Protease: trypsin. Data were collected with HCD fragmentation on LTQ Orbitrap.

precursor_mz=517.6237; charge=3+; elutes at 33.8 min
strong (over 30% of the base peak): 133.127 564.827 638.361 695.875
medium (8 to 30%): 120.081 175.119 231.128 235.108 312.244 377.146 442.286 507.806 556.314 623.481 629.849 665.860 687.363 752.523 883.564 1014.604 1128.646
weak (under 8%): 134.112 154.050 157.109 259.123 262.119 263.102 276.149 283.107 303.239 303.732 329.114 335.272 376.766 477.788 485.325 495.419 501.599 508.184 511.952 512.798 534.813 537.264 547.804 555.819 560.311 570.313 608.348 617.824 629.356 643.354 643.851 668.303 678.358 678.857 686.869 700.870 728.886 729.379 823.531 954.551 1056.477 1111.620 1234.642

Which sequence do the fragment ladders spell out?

The precursor ion (m/z 517.6237, charge 3+) has a neutral mass of 1549.849 Da.

y series, C-terminal end first, starting from the mass of water plus a proton (19.018):
y1 175.119: +156.101 = R
y2 335.272: +160.153 = K(+32.06)
y3 495.419: +160.147 = K(+32.06)
y4 623.481: +128.062 = Q
y5 752.523: +129.042 = E
y6 883.564: +131.041 = M
y7 1014.604: +131.040 = M
y8 1128.646: +114.042 = N
Last y ion to MH+: 422.21 = a gap (residues unknown)

b series, read from the N-terminus, beginning at a proton (1.007):
b2 276.149: +275.142 = possibly F + Q, or K + M(+15.99) (order not shown)
b4 537.264: +261.115 = possibly F + N (order not shown)
b5 668.303: +131.039 = M

b 276.149 plus y 1128.646 differs from the neutral mass plus two protons by 147.07 = F

These singly charged ions give only part of the sequence: (275.142 Da)FNMMEQK(me2+4)K(me2+4)R.

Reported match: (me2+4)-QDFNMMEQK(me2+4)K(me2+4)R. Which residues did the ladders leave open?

The gap of 275.142 is (me2+4)-QD, calculated 275.142.
Calculated mass 1549.850 Da; observed 1549.849 Da.

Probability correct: 0.90
Peak annotations:
120.08,immonium F
133.13,a1
157.11,y1-H2O
175.12,y1
235.11,internal-DF-CO
259.12,b2-NH3
262.12,internal-FN
263.10,internal-DF
276.15,b2
303.73,y4-NH3^2
312.24,y4^2
335.27,y2
376.77,y5^2
377.15,internal-DFN
442.29,y6^2
495.42,y3
507.81,y7^2
508.18,internal-DFNM
511.95,prec-NH3^3
537.26,b4
555.82,y8-H2O^2
556.31,y8-NH3^2
564.83,y8^2
623.48,y4
629.36,y9-H2O^2
629.85,y9-NH3^2
638.36,y9^2
668.30,b5
686.87,y10-H2O^2
687.36,y10-NH3^2
695.88,y10^2
752.52,y5
883.56,y6
1014.60,y7
1111.62,y8-NH3
1128.65,y8